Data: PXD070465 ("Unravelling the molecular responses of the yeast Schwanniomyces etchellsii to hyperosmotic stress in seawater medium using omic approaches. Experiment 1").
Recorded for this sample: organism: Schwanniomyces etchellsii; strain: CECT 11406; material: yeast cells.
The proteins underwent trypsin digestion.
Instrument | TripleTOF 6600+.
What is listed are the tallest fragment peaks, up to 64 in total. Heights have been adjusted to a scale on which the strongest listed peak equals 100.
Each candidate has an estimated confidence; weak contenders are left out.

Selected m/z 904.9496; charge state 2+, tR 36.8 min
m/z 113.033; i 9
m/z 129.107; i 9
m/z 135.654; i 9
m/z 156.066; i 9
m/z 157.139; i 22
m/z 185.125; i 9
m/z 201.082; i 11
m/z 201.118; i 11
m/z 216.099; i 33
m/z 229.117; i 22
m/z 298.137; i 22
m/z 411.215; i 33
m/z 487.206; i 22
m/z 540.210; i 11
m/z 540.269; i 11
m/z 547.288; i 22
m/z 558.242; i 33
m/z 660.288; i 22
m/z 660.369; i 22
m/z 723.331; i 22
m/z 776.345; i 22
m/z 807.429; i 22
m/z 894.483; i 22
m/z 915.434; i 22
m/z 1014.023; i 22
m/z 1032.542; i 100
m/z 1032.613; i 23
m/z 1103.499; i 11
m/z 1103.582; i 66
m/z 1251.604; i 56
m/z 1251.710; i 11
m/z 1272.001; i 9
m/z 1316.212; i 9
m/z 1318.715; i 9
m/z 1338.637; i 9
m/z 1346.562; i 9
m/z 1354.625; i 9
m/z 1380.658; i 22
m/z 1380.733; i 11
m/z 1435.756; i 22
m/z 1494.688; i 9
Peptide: DLSIEEVESFIGQTNK
Probability correct: 0.90
Modifications: none
Molecular formula: C78H125N19O30
Matched intensity: 31%
Neutral mass: 1807.885 Da
Matched peaks: y11 at 1251.604, b2 at 229.117, b3-H2O at 298.137, internal-EEVE at 487.206, y5 at 547.288, y6 at 660.369, y7 at 807.429, y8 at 894.483, b8 at 915.434, y12 at 1380.658, b5-H2O at 540.269